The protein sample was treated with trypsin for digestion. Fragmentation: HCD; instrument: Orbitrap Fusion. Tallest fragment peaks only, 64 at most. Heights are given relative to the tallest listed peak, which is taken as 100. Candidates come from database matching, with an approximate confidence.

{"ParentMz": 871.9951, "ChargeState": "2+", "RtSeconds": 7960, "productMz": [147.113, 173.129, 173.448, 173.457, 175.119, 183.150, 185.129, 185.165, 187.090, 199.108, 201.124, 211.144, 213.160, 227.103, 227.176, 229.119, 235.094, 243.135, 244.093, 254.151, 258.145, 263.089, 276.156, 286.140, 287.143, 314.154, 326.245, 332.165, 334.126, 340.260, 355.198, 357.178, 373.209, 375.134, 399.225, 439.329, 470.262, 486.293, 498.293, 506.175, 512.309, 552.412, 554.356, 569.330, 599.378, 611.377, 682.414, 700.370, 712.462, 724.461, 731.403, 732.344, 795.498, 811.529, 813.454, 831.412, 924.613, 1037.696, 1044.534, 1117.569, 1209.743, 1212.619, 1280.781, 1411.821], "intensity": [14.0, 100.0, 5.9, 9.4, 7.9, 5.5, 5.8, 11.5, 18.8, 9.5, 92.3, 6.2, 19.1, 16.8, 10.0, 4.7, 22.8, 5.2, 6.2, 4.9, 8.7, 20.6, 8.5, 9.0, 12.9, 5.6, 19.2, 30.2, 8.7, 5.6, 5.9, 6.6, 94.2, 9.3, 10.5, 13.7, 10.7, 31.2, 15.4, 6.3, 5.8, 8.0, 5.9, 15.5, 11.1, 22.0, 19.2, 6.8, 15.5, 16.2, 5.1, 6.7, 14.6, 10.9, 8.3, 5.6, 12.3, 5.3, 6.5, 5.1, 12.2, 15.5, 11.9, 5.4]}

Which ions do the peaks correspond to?
  173.129 a2
  373.209 y3
  201.124 b2
  486.293 y4
  332.165 b3
  235.094 internal-MM-CO
  263.089 internal-MM
  326.245 internal-ILV
  213.160 internal-LV
  227.103 internal-PE
  712.462 y6
  147.113 y1
  439.329 internal-ILVL
  924.613 y8
  1209.743 y11
  1280.781 y12
  185.165 internal-LV-CO
  599.378 y5
  811.529 y7
  399.225 internal-GDIL
  227.176 internal-IL
  199.108 internal-PE-CO
  375.134 internal-MAGD
  286.140 internal-GDI
  258.145 y2-H2O
  334.126 internal-MMA
  276.156 y2
  357.178 internal-AGDI
  211.144 internal-LP
  244.093 internal-AGD
  355.198 y3-H2O
  340.260 internal-LLL
  314.154 b3-H2O
  183.150 internal-LP-CO
  1411.821 y13
  1037.696 y9
  229.119 internal-DI

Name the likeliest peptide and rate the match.
#1 TVMMAGDILVLLLPEK, 0.99

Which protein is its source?
Chloride transporter, ClC family (HMPREF0397_2004, D5RFL9), residues 490 to 505.

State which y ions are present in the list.
y1, y2, y3, y4, y5, y6, y7, y8, y9, y11, y12 and y13.

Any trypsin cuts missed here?
Zero missed sites.